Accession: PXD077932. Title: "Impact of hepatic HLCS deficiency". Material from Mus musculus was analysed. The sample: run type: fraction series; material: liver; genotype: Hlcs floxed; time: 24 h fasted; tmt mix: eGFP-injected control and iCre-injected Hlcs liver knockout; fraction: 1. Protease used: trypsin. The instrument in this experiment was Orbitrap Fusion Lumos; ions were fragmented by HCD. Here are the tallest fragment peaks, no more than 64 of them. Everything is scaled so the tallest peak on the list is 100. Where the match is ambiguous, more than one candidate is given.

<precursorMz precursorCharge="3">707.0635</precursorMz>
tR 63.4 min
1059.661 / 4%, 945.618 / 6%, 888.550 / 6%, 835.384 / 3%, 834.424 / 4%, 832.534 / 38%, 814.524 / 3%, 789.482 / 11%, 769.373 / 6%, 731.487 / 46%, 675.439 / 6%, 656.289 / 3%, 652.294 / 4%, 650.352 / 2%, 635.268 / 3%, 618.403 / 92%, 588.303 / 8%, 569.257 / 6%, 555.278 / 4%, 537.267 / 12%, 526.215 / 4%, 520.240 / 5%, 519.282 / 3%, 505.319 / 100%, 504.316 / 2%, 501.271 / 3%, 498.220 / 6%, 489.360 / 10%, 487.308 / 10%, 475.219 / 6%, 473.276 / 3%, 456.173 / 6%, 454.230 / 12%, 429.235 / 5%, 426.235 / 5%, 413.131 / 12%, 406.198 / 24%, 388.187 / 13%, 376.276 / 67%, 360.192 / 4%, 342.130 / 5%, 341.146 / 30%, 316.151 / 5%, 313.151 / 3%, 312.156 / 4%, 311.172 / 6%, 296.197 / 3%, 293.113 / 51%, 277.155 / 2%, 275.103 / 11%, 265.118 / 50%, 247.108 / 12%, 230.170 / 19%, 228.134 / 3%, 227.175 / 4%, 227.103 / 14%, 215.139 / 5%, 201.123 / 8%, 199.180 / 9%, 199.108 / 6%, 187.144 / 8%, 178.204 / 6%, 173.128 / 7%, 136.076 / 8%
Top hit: EYLISLDPENLTLLEK[TMT6plex], near certain
Protein: Peroxisomal carnitine O-octanoyltransferase (Crot, Q9DC50)
Protein's organism: Mus musculus
Neutral mass: 2118.169 Da
Order not fixed by the main ion series: E1-Y2, S5-D7, P8-E9
Peaks accounted for: Y immonium 136.076, int(IS-CO) 173.128, int(LT-CO) 187.144, int(PE-CO) 199.108, int(LI-CO) 199.180, int(IS) 201.123, int(LT) 215.139, int(PE) 227.103, int(LI) 227.175, int(NL) 228.134, tag ion 230.170, a2 265.118, b2-H2O 275.103, int(YL) 277.155, b2 293.113, int(SLD) 316.151, int(PEN) 341.146, int(DPE) 342.130, y1 376.276, b3-H2O 388.187, b3 406.198, int(ISLD) 429.235, int(PENL) 454.230, int(DPEN) 456.173, y2-H2O 487.308, b4-H2O 501.271, y2 505.319, b4 519.282, int(PENLT) 555.278, b5-H2O 588.303, y3 618.403, y4 731.487, y5-H2O 814.524, y5 832.534, b7 834.424, y6 945.618, y7 1059.661